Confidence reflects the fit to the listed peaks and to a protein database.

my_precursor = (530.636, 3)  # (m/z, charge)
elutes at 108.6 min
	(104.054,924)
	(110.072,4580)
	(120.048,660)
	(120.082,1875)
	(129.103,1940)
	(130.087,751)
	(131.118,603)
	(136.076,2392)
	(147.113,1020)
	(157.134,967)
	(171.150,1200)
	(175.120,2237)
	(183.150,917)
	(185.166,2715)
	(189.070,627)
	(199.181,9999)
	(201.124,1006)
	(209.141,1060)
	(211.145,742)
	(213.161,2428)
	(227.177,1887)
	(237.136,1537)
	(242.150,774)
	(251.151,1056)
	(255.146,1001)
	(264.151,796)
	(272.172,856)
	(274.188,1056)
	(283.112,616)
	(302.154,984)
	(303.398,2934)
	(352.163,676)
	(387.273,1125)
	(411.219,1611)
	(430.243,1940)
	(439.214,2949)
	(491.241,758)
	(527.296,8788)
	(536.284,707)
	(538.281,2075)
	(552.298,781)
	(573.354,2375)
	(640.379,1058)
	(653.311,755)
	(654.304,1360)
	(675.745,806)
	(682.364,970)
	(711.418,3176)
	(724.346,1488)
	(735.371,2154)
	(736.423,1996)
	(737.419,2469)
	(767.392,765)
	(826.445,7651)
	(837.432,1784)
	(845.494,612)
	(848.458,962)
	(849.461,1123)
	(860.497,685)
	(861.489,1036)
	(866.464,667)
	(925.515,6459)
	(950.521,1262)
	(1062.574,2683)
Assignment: IIGMIHVDALPGTPR
Reliability: high, 99%
Mods: none
Monoisotopic mass: 1588.8759 Da
Matched intensity: 57%
Bond coverage: 10 of 14
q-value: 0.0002
Order not fixed by the main ion series: G3-I5, G12-T13
Assigned peaks:
m/z 175.12: y1
m/z 272.17: y2
m/z 430.24: y4
m/z 527.30: y5
m/z 264.15: y5²⁺
m/z 640.38: y6
m/z 711.42: y7
m/z 826.45: y8
m/z 925.52: y9
m/z 1062.57: y10
m/z 682.36: y13²⁺
m/z 227.18: b2
m/z 950.52: b9
m/z 255.15: y2-NH3
m/z 199.18: a2
m/z 183.15: int LP-CO
m/z 189.07: int GM
m/z 209.14: int HV-CO
m/z 211.15: int LP
m/z 237.14: int HV
m/z 251.15: int IH
m/z 302.15: int IGM
m/z 352.16: int HVD
m/z 439.21: int GMIH
m/z 104.05: immonium M
m/z 110.07: immonium H

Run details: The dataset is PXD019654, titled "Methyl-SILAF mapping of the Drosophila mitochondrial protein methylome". Sampled organism(s): Drosophila melanogaster. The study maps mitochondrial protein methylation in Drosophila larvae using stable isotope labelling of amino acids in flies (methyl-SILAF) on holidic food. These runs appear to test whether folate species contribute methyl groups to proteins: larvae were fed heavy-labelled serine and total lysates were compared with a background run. Digestion of the proteins employed trypsin. Fragmentation mode: HCD.